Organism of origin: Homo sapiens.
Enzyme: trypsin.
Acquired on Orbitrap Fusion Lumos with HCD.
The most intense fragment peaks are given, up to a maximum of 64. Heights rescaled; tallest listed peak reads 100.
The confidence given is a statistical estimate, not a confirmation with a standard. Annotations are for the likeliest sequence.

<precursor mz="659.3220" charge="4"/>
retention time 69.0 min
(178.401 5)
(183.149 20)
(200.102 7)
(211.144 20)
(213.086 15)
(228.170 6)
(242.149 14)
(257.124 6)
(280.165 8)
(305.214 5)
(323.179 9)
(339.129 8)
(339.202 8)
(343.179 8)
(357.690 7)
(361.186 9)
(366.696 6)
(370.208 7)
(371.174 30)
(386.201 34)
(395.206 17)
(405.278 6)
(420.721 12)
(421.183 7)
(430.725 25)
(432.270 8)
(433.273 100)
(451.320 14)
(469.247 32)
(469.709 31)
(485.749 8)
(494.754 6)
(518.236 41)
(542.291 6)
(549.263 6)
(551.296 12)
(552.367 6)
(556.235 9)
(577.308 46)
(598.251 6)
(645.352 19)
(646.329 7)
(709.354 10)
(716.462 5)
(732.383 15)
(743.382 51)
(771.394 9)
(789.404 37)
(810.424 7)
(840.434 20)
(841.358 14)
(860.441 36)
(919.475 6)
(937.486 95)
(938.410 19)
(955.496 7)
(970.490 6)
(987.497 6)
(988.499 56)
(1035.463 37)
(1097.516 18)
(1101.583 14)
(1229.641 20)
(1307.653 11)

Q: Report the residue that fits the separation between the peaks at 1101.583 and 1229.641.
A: The peaks are 128.058 apart, matching glutamine (Q) with residue mass 128.059.

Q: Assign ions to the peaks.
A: 577.31 y5 | 841.36 y7 | 421.18 y7 2+ | 938.41 y8 | 469.71 y8 2+ | 1035.46 y9 | 518.24 y9 2+ | 598.25 y10 2+ | 433.27 b1 | 645.35 b3 | 732.38 b4 | 789.40 b5 | 860.44 b6 | 988.50 b7 | 1101.58 b8 | 1229.64 b9 | 646.33 y6-H3PO4 | 743.38 y7-H3PO4 | 840.43 y8-H3PO4 | 420.72 y8-H3PO4 2+ | 937.49 y9-H3PO4 | 469.25 y9-H3PO4 2+ | 1097.52 y10-H3PO4 | 549.26 y10-H3PO4 2+ | 1307.65 y12-H3PO4 | 771.39 b5-H2O | 970.49 b7-H2O | 405.28 a1 | 183.15 int. PL-CO | 200.10 int. AQ | 211.14 int. PL | 213.09 int. PD | 242.15 int. QI | 257.12 int. GAQ | 339.20 int. IQP | 370.21 int. QIQ | 371.17 int. PLC(+57.02) | 556.24 int. PDSGAQ | 305.21 intact tag

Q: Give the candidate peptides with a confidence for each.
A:
#1 (+304.21)-QPDSGAQIQPLC(+57.02)PPPS(+79.97)PGTFR | 99%